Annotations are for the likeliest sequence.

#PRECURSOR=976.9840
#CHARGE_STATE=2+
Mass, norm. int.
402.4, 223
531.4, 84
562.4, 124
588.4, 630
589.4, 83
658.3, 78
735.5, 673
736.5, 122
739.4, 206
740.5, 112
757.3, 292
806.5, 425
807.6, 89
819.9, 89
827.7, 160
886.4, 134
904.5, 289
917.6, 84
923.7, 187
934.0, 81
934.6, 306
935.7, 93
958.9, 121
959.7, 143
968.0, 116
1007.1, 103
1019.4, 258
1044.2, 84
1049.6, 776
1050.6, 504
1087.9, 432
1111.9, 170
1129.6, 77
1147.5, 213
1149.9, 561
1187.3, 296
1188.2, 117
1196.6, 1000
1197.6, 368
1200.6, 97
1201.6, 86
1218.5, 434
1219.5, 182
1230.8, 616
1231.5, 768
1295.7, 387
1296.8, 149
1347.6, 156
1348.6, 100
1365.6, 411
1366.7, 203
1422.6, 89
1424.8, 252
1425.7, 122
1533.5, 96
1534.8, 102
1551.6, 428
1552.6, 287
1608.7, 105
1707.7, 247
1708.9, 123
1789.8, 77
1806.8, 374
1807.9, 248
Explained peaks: 402.4 -> y4 | 531.4 -> y5 | 588.4 -> y6 | 589.4 -> y6 iso1 | 658.3 -> b6 | 735.5 -> y7 | 736.5 -> y7 iso1 | 739.4 -> b7-H2O | 757.3 -> b7 | 806.5 -> y8 | 807.6 -> y8 iso1 | 827.7 -> y15++ | 886.4 -> b8-H2O | 904.5 -> b8 | 934.6 -> y9 | 935.7 -> y9 iso1 | 968.0 -> prec-H2O++ | 1019.4 -> b9 | 1049.6 -> y10 | 1050.6 -> y10 iso1 | 1129.6 -> b10-H2O | 1147.5 -> b10 | 1196.6 -> y11 | 1197.6 -> y11 iso1 | 1200.6 -> b11-H2O | 1218.5 -> b11 | 1219.5 -> b11 iso1 | 1295.7 -> y12 | 1296.8 -> y12 iso1 | 1347.6 -> b12-H2O | 1365.6 -> b12 | 1366.7 -> b12 iso1 | 1422.6 -> b13 | 1424.8 -> y13 | 1425.7 -> y13 iso1 | 1534.8 -> y14-H2O or b14-NH3 | 1551.6 -> b14 | 1608.7 -> b15 | 1707.7 -> b16 | 1708.9 -> b16 iso1 | 1789.8 -> b17-NH3 | 1806.8 -> b17 | 1807.9 -> b17 iso1
Call: GELTQEVFDQAFGEGVVK (near certain)
Mods: none
Chemical formula: C87H133N21O30
Calculated mass: 1951.9527 Da
Mass error: +0.4 ppm
Species: Bacteroides thetaiotaomicron
Residues whose order the peaks leave open: G1-L3, T4-Q5

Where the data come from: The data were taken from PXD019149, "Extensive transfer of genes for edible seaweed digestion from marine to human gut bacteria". Derived from Bacteroides thetaiotaomicron. Bacteroides thetaiotaomicron strain 3731 was grown on seaweed-derived carrageenan or galactose as the sole carbon source, in triplicate. Soluble, secreted and membrane proteomes were enriched and analysed by LC-MS/MS to find proteins used in seaweed polysaccharide degradation. Experimental condition: strain: 3731. Proteins were subjected to digestion with trypsin. Recorded on LTQ Orbitrap Classic. MS2 resolution: low (0.5 m/z tolerance).